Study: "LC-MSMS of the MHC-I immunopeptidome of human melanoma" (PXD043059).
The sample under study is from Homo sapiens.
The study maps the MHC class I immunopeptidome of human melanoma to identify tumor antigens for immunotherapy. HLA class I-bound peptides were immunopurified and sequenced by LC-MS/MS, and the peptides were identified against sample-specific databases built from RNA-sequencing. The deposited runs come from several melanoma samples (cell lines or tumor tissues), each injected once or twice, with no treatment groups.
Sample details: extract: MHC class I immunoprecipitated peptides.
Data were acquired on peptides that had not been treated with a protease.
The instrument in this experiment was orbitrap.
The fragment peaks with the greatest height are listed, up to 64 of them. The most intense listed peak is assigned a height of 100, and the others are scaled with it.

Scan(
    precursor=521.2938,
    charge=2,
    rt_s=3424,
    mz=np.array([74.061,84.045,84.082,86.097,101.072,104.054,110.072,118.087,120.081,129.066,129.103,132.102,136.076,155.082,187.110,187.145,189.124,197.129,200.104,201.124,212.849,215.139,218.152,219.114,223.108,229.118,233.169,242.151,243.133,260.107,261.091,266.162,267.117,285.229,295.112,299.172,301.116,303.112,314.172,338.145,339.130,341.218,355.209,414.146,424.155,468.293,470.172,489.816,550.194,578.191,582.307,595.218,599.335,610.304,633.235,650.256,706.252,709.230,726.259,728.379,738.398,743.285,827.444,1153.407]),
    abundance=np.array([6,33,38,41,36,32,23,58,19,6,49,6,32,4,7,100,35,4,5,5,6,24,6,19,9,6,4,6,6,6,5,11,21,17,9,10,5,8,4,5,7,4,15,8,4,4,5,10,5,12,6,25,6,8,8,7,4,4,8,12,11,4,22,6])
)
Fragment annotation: [(218.152, "y2 +KA"), (355.209, "y3 +H"), (468.293, "y4 +L"), (599.335, "y5 +M"), (728.379, "y6 +E"), (827.444, "y7 +V"), (215.139, "b2 +TI"), (201.124, "y2-NH3"), (582.307, "y5-NH3"), (197.129, "b2-H2O"), (74.061, "a1"), (187.145, "a2"), (84.045, "immonium E-H2O"), (84.082, "immonium K-NH3"), (86.097, "immonium L/I"), (104.054, "immonium M"), (110.072, "immonium H")]
Match: TIVEMLHKA (confidence 0.99)
Modified residues: none; Chemical formula: C46H80N12O13S; Calculated mass: 1040.5689 Da; Mass error: +4.0 ppm; Cleavages seen: 6 of 8; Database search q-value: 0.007; Protein match: Mitotic checkpoint serine/threonine-protein kinase BUB1 beta (BUB1B, O60566); Residues: 868-876; Protein's organism: Homo sapiens